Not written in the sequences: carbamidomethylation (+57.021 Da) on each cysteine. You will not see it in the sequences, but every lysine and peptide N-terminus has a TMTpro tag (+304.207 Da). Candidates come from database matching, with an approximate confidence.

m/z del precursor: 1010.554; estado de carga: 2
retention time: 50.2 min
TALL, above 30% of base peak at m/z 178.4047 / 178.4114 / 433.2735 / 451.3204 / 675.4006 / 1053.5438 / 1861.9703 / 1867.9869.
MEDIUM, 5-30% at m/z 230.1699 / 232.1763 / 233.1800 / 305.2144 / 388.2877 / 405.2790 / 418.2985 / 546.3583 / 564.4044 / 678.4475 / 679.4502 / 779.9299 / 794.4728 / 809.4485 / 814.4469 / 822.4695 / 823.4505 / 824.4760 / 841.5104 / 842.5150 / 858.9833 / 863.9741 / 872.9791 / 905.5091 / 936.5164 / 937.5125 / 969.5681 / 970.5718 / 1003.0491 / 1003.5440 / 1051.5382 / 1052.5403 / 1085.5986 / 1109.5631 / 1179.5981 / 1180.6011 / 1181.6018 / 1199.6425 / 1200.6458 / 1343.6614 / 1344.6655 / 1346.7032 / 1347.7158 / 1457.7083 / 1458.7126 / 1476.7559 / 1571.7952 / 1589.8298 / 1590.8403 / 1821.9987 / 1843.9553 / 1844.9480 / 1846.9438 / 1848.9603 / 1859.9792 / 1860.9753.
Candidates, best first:
1. QLEFNDGAYNIK, 99%
PTMs: only the fixed ones; Elemental formula: C79[13C]14H144N18[15N]4O27; Share of listed intensity explained: 25%; Bond coverage: 10 of 11; Protein: Fascin (FSCN1, Q16658); Residues: 415-426; Neutral mass: 2019.093 Da; Specificity: one end was not made by the enzyme
Identified fragments:
  305.21 tag ion
  405.28 a1+
  433.27 b1+
  451.32 y1+
  546.36 b2+
  564.40 y2+
  675.40 b3+
  678.45 y3+
  794.47 a4+
  822.47 b4+
  841.51 y4+
  936.52 b5+
  969.57 y6+
  1051.54 b6+
  1179.60 b8+

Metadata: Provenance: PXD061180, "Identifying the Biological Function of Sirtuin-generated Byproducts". Sample from Homo sapiens. HCT116 NP-40 lysates treated 30 min with 1 mM metabolite or water, heated 48-58 °C, soluble fraction pooled, SP3 trypsin/LysC digestion, TMTpro labelling, basic RP fractionation (12 fractions), nanoLC-MS/MS on Orbitrap Fusion Lumos, HCD MS2. Digestion: trypsin. Mass spectrometer: Orbitrap Fusion Lumos. Fragmentation method: HCD.